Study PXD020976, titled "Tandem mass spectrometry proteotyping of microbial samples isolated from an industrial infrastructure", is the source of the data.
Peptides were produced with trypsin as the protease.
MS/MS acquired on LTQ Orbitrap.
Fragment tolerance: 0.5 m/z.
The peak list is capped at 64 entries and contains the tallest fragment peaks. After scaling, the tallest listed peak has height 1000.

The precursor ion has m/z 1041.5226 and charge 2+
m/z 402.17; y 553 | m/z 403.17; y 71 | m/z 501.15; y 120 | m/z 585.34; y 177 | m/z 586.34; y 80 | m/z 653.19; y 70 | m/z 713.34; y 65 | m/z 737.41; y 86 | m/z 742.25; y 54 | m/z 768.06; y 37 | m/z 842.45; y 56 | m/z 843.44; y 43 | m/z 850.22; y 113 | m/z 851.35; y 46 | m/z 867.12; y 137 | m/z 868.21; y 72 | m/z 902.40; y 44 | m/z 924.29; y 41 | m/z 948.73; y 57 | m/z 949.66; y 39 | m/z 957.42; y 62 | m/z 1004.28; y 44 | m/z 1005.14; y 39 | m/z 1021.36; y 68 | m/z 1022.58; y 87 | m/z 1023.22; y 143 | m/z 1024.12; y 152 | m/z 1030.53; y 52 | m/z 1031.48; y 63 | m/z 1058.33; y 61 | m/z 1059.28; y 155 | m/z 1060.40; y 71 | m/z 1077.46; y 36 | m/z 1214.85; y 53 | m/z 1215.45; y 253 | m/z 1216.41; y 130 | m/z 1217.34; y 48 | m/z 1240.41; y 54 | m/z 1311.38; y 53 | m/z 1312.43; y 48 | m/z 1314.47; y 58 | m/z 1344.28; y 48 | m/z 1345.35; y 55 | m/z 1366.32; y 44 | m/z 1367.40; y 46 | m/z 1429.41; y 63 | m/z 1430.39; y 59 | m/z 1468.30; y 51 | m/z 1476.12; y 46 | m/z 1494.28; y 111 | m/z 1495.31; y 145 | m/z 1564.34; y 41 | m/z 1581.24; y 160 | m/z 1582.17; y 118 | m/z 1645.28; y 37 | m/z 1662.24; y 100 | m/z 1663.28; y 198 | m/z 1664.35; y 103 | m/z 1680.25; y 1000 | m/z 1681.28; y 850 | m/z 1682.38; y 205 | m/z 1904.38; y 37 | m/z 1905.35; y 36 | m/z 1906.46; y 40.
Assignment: DYFNLDVGVDTTQIVPASK
Confidence: 99%
Runners-up: nothing close
Modified residues: none
Elemental formula: C93H144N22O32
Calculated mass: 2081.0317 Da
Explained intensity: 32%
Cleavages seen: 10 of 18
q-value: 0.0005
Precursor neutral mass: 2081.031 Da
Ions assigned:
* 402.17 = y4
* 501.15 = y5
* 742.25 = y7
* 1059.28 = y10
* 1215.45 = y12
* 1314.47 = y13
* 1429.41 = y14
* 902.40 = y17(2+)
* 653.19 = b5
* 768.06 = b6
* 867.12 = b7
* 924.29 = b8
* 1023.22 = b9
* 1468.30 = b13
* 850.22 = b7-NH3
* 403.17 = y4+i
* 851.35 = b7-NH3+i
* 868.21 = b7+i
* 1060.40 = y10+i
* 1216.41 = y12+i
* 1430.39 = y14+i